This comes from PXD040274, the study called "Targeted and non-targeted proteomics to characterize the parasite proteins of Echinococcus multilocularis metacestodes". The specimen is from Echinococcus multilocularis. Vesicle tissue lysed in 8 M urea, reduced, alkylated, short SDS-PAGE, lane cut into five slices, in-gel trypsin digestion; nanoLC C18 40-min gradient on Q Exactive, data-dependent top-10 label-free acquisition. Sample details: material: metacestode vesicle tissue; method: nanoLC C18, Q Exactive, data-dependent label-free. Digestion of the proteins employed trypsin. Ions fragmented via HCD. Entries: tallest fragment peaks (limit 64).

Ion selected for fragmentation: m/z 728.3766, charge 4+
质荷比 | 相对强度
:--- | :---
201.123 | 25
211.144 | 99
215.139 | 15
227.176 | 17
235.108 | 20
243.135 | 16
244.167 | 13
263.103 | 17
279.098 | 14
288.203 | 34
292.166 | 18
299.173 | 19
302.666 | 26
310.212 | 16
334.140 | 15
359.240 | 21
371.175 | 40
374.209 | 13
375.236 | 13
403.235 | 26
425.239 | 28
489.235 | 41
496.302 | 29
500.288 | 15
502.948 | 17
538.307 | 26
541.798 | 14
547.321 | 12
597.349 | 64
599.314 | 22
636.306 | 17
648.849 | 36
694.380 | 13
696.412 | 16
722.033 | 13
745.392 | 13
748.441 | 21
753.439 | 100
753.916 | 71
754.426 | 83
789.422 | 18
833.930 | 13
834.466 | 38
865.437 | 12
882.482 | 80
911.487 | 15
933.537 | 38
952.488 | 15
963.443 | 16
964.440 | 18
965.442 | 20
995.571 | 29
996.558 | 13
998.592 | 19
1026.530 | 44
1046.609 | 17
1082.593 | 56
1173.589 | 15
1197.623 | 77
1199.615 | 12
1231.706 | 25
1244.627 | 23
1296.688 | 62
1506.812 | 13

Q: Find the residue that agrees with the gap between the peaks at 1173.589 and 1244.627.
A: A gap of 71.038 fits alanine (A), residue mass 71.037.

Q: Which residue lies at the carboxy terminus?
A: Arginine, written R.

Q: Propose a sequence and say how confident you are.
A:
- YKVFPIYDFAC[Carbamidomethyl]PIVDSLEGVTHALR | 99%

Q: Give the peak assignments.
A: 201.123 internal SL, 211.144 internal PI, 215.139 internal LE-CO, 235.108 internal DF-CO, 243.135 internal LE, 263.103 internal DF, 279.098 internal YD, 288.203 y2, 292.166 b2, 299.173 y5²⁺, 310.212 internal PIV, 334.140 internal DFA, 359.240 y3, 371.175 internal C[Carbamidomethyl]PI, 374.209 b3-NH3, 375.236 internal KVF, 425.239 internal PIVD, 489.235 internal PIYD, 496.302 y4, 502.948 y14³⁺, 538.307 b4, 541.798 y10²⁺, 597.349 y5, 599.314 y11²⁺, 636.306 internal PIYDF, 648.849 y12²⁺, 696.412 y6, 745.392 y14-NH3²⁺, 748.441 b6, 753.439 y7, 753.916 y14²⁺, 833.930 y15²⁺, 865.437 y8-NH3, 882.482 y8, 911.487 b7, 995.571 y9, 1026.530 b8, 1082.593 y10, 1173.589 b9, 1197.623 y11, 1244.627 b10, 1296.688 y12, 1506.812 y14

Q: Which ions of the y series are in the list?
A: y2, y3, y4, y5, y6, y7, y8, y9, y10, y11, y12, y14 and y15.

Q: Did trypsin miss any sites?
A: 1, on the C-terminal side of K2.

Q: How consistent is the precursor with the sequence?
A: m/z (calc) = 728.3769; error = -0.4 ppm.